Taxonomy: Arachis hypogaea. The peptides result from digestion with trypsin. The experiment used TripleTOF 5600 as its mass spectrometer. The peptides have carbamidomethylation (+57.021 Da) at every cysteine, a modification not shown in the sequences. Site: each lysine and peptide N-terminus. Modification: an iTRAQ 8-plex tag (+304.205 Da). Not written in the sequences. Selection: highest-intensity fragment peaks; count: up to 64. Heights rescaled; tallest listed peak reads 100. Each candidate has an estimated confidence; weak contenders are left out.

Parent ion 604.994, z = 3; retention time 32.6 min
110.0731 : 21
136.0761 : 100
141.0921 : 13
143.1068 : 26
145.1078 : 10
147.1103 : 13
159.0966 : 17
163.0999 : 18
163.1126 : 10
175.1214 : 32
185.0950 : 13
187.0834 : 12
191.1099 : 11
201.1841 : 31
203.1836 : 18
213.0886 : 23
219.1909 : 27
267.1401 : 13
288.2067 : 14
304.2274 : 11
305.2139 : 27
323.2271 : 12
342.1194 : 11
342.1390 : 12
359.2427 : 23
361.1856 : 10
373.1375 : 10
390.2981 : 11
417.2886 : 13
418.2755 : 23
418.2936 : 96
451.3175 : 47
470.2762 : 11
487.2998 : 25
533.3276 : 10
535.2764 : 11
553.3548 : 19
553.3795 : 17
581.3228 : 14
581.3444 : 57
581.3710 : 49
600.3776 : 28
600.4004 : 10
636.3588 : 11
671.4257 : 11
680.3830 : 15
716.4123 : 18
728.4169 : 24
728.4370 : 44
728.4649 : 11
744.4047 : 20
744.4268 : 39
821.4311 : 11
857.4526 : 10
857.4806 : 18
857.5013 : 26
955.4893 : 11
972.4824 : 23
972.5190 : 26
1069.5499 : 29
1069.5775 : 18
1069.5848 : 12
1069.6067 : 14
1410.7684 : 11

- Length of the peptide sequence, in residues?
  The peptide is 13 residues long.

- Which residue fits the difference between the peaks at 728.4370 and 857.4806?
  The interval measures 129.0436 and matches glutamate (E), residue mass 129.0426.

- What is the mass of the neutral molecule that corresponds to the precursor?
  By the relation M = (m/z − 1.00728) × 3, M is 1811.960 Da.

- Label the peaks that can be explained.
  175.1214 y1 | 288.2067 y2 | 359.2427 y3 | 487.2998 y4 | 600.3776 y5 | 671.4257 y6 | 728.4370 y7 | 857.4806 y8 | 972.5190 y9 | 1069.5499 y10 | 535.2764 y10(2+) | 418.2936 b1 | 581.3710 b2 | 744.4268 b3 | 470.2762 y4-17 | 955.4893 y9-17 | 390.2981 a1 | 553.3548 a2 | 213.0886 internal PD | 373.1375 internal DEGA | 136.0761 imm Y | 305.2139 whole tag

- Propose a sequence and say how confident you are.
  LYYPDEGALQALR, probability 0.99

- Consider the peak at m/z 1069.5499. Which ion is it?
  m/z 1069.5499, ion y10, the last 10 residues (PDEGALQALR), charge 1+.

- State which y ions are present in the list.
  y1, y2, y3, y4, y5, y6, y7, y8, y9 and y10.